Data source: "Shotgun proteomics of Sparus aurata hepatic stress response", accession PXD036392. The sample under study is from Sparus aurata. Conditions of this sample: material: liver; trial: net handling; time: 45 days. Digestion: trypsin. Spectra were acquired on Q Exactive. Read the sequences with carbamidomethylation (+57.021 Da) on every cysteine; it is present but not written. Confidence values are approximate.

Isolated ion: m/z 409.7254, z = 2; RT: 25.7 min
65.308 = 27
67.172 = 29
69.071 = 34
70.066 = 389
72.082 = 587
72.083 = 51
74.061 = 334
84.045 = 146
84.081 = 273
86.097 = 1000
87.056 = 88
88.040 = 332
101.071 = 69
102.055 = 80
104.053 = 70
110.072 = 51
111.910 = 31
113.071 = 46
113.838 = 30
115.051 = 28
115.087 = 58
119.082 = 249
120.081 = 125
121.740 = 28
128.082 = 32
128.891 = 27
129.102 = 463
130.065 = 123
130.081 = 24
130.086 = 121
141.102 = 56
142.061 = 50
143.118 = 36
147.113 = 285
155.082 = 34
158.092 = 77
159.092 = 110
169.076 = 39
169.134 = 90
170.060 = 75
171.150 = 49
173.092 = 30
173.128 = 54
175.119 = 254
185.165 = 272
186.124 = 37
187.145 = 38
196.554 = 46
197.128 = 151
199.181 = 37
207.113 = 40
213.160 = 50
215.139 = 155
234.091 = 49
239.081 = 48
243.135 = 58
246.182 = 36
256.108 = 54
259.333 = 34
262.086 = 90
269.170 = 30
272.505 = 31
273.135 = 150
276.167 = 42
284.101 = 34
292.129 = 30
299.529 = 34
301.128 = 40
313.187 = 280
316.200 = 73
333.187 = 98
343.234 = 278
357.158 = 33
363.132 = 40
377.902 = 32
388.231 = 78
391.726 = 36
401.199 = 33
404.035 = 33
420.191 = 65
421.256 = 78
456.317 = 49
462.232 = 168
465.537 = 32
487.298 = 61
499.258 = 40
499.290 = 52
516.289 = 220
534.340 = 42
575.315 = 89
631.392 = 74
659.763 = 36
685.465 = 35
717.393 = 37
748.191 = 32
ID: TCTLPVK - 0.98
Modifications: only the fixed ones
Elemental formula: C35H63N9O11S
Calculated mass: 817.4368 Da
Matched intensity: 41%
Backbone bonds with an ion: 6 of 6
Protein: Regulator of chromosome condensation 1 (RCC1, A0A671W5U6)
Organism: Sparus aurata
Measured neutral mass: 817.436 Da
Peak annotations: 70.066: P immonium, 72.082: V immonium, 74.061: a1+, 84.081: K-NH3 immonium, 86.097: L/I immonium, 129.102: y1-H2O+, 130.086: y1-NH3+, 147.113: y1+, 234.091: a2+, 246.182: y2+, 262.086: b2+, 343.234: y3+, 363.132: b3+, 456.317: y4+, 717.393: y6+